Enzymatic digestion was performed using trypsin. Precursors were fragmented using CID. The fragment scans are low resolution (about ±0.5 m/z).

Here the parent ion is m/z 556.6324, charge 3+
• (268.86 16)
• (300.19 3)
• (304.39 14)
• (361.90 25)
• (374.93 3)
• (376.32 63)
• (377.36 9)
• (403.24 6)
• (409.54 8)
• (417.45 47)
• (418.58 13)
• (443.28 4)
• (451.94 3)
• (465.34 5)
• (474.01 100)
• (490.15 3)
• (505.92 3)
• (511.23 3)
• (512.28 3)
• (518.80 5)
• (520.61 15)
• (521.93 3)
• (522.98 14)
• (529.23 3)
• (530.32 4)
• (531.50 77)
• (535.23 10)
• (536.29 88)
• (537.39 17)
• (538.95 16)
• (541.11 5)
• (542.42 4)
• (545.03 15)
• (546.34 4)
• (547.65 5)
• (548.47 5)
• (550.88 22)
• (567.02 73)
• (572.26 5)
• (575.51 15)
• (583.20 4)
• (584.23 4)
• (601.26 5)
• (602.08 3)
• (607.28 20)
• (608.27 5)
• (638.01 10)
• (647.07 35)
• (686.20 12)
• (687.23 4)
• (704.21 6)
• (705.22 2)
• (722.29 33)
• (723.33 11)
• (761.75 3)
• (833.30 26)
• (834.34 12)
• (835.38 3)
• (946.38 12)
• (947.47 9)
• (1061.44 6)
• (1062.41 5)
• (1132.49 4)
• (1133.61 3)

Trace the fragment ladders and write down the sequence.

The neutral mass of the precursor (m/z 556.6324, 3+) is 1666.875 Da.

y series, C-terminal residue first, counted from water plus a proton (19.018):
y1 376.32: +357.30 = K(+229.16)
y2 536.29: +159.97 = C(+57.02)
y3 607.28: +70.99 = A
y4 722.29: +115.01 = D
Going from the last y ion to the whole peptide (MH+): 945.59 = a gap of unknown composition

b ladder as read from the N-terminus, with a proton (1.007) as the base:
b2 443.28: +442.27 = a gap consistent with G + R, or N + V, after taking off the terminal +229.16
b3 572.26: +128.98 = E
b4 686.20: +113.94 = N
b5 833.30: +147.10 = F
b6 946.38: +113.08 = L/I
b7 1061.44: +115.06 = D
b8 1132.49: +71.05 = A
From the final b ion to the full peptide (MH+, water subtracted): 517.38 = a gap consistent with C(+57.02) + K(+229.16)

These singly charged ions give only part of the sequence: <442.27>ENFLDAC[Carbamidomethyl]K[TMT6plex]. Leu and Ile weigh the same, so both are written L.

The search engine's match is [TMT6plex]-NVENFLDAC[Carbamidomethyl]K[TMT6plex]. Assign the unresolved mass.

[TMT6plex]-NV accounts for the 442.27 gap (calc. 442.274).
Calculated mass 1666.875 Da; observed 1666.875 Da.

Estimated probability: 99%
Fragment assignments: 376.32 y1 +K[TMT6plex], 536.29 y2 +C[Carbamidomethyl], 268.86 y2(2+), 607.28 y3 +A, 304.39 y3(2+), 722.29 y4 +D, 361.90 y4(2+), 443.28 b2 +[TMT6plex]-NV, 572.26 b3 +E, 686.20 b4 +N, 833.30 b5 +F, 417.45 b5(2+), 946.38 b6 +L, 474.01 b6(2+), 1061.44 b7 +D, 531.50 b7(2+), 1132.49 b8 +A, 567.02 b8(2+), 647.07 b9(2+) +C[Carbamidomethyl], 704.21 y4-18, 638.01 b9-18(2+), 550.88 precursor-18(3+), 377.36 y1 isotope, 537.39 y2 isotope, 608.27 y3 isotope, 687.23 b4 isotope, 705.22 y4-18 isotope, 723.33 y4 isotope, 834.34 b5 isotope, 947.47 b6 isotope, 1062.41 b7 isotope